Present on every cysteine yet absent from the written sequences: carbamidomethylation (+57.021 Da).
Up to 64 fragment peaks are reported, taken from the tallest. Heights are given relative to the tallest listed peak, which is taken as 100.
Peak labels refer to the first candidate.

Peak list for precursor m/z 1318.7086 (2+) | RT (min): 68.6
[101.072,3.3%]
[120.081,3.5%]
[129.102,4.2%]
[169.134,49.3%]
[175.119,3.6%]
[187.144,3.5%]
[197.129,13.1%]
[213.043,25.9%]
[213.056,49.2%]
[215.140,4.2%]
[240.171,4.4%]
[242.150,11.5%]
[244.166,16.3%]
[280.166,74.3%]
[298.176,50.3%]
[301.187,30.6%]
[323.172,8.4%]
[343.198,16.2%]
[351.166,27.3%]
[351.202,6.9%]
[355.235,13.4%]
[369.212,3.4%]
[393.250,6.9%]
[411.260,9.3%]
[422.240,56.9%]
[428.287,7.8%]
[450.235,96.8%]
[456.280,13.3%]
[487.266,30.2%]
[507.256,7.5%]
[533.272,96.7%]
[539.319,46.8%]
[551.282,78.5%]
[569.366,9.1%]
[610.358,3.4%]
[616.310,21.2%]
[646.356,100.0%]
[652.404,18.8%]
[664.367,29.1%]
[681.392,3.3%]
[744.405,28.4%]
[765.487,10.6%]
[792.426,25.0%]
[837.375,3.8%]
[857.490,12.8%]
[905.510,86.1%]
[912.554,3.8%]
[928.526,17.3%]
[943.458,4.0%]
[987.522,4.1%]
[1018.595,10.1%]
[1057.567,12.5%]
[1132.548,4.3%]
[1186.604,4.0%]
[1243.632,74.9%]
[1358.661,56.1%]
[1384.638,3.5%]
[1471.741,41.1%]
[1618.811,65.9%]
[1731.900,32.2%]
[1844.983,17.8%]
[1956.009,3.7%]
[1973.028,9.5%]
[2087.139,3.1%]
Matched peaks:
  244.166 y2
  301.187 y3
  487.266 y4
  616.310 y5
  744.405 y6
  857.490 y7
  928.526 y8
  1057.567 y9
  1186.604 y10
  1243.632 y11
  1358.661 y12
  1471.741 y13
  1618.811 y14
  1731.900 y15
  1844.983 y16
  1973.028 y17
  351.166 b4
  450.235 b5
  551.282 b6
  664.367 b7
  792.426 b8
  905.510 b9
  1018.595 b10
  129.102 y1-H2O
  1956.009 y17-NH3
  533.272 b6-H2O
  646.356 b7-H2O
  323.172 a4
  422.240 a5
  169.134 int. PV-CO
  187.144 int. TL-CO
  197.129 int. PV
  215.140 int. TL
  242.150 int. LQ
  280.166 int. PVT-H2O
  298.176 int. PVT
  343.198 int. TLQ
  355.235 int. LQL
  369.212 int. APVT
  411.260 int. PVTL
  456.280 int. TLQL
  539.319 int. PVTLQ
  652.404 int. PVTLQL
  101.072 Imm-Q
  120.081 Imm-F
First choice: (pyro)-QAAPVTLQLLFLDGEEALKEWGPK (99%)
Modifications: cyclisation to pyroglutamate on the N-terminus | Theoretical neutral mass: 2635.3898 Da | Mass error: +4.9 ppm | Intensity explained: 90% | Bonds covered: 19 of 23 | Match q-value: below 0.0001 | Protein match: Glutaminyl-peptide cyclotransferase-like protein (QPCTL, Q9NXS2)

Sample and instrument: Conditions of this sample: material: SDS-PAGE gel band of immunoprecipitate; treatment: immunoprecipitation with monoclonal antibody; extract: antibody pull-down, in-gel digest. Enzyme used for proteolysis: trypsin. Fragmentation by HCD.